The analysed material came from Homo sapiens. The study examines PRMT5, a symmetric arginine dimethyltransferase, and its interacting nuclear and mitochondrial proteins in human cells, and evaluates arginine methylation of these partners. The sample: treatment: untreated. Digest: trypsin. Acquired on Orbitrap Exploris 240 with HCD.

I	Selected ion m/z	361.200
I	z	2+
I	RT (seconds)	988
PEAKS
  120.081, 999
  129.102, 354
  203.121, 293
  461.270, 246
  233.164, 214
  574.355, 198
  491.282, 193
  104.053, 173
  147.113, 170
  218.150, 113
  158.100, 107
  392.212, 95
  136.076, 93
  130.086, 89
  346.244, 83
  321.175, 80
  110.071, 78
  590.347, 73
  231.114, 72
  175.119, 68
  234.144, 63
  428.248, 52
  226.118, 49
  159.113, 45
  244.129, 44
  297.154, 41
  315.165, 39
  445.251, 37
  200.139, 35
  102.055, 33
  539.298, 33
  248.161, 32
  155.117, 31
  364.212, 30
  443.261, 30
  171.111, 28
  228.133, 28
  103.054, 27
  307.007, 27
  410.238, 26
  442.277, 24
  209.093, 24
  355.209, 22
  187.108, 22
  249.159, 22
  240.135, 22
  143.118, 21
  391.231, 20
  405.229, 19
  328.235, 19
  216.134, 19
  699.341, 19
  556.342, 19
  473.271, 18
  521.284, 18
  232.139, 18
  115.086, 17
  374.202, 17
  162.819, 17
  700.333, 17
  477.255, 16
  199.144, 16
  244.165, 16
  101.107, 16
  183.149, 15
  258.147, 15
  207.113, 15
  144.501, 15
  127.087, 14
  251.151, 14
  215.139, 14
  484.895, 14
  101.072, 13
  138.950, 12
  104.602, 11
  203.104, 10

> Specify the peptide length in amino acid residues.
Length: 7 residues.

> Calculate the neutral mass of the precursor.
720.385 Da; that is (m/z − 1.00728) times 2.

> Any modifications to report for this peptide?
No.

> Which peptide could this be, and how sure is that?
MVVASSK 99%

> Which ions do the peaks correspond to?
ion	m/z
imm(K)	101.11
imm(M)	104.05
y1-18	129.10
y1-17	130.09
y1	147.11
a2	203.12
y2-18	216.13
b2	231.11
y2	234.14
y3	321.18
y4-18	374.20
y4	392.21
y5-18	473.27
y5	491.28
y6	590.35

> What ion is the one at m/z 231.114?
mz=231.114; ion=b2; description=the first 2 residues (MV), charge 1+

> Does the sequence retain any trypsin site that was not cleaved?
There are none.

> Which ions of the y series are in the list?
y1, y2, y3, y4, y5 and y6.